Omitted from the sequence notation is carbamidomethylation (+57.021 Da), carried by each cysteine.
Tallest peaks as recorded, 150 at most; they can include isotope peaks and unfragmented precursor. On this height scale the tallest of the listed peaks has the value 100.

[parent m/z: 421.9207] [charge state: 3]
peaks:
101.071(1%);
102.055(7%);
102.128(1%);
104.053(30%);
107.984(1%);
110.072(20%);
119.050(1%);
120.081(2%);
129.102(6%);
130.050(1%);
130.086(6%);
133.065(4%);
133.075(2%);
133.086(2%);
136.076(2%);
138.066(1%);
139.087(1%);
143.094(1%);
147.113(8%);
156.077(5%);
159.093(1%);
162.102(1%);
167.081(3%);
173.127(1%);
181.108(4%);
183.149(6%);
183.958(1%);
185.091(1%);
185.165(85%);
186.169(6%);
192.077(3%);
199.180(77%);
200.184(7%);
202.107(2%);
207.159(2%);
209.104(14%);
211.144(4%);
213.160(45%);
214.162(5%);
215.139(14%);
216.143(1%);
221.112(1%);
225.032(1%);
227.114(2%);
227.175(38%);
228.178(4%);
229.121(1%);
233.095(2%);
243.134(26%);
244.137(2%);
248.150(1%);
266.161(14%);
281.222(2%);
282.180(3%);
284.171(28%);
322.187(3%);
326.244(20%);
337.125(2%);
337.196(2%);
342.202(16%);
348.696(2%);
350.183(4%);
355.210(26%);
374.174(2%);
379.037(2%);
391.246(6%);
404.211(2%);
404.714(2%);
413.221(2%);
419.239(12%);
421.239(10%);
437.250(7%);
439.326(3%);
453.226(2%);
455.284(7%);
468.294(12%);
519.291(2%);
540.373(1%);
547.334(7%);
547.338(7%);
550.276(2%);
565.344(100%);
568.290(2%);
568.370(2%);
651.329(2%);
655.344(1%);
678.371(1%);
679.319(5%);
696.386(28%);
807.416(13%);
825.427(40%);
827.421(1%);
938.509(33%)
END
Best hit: LLVLEMPLAHK
Confidence: almost certain
Calculated monoisotopic mass: 1262.7421 Da; Precursor mass error: -1.4 ppm; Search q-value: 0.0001; Protein: Serpin H1 (serpinh1a, A8WFU6); Position in protein: 238-248; Neutral mass: 1262.740 Da
Annotated peaks: 147.113: y1; 284.171: y2; 355.210: y3; 468.294: y4; 565.344: y5; 696.386: y6; 348.696: y6^2; 825.427: y7; 413.221: y7^2; 938.509: y8; 519.291: y9^2; 227.175: b2; 326.244: b3; 439.326: b4; 568.370: b5; 129.102: y1-18; 130.086: y1-17; 266.161: y2-18; 337.196: y3-18; 807.416: y7-18; 404.211: y7-18^2; 199.180: a2; 540.373: a5; 181.108: AH-28 internal; 183.149: PL-28 internal; 185.165: LV-28 internal; 209.104: AH internal; 211.144: PL internal; 213.160: LV internal; 215.139: LE-28 internal; 243.134: LE internal; 282.180: PLA internal; 322.187: LAH internal; 342.202: VLE internal; 374.174: LEM internal; 419.239: PLAH internal; 455.284: LVLE internal; 102.055: imm E; 104.053: imm M; 110.072: imm H; 186.169: LV-28 internal iso1; 200.184: a2 iso1; 214.162: LV internal iso1; 216.143: LE-28 internal iso1; 228.178: b2 iso1; 244.137: LE internal iso1

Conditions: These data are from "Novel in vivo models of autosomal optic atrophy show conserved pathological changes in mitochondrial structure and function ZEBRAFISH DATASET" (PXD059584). Sample origin: Danio rerio. The study tests how loss of Opa1, the gene behind autosomal optic atrophy, affects mitochondrial proteins in vivo, using zebrafish opa1 crispant larvae. Heads of opa1 crispant and buffer-injected control larvae at about 123 hours post fertilisation were compared by label-free proteomics. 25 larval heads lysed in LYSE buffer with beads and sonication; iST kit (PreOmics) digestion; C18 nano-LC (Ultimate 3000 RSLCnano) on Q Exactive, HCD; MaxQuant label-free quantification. Conditions of this sample: material: larval heads. Protease used: trypsin. Spectrometer: Q Exactive. Fragment m/z values are singly charged equivalents where a charge could be assigned, and as recorded otherwise.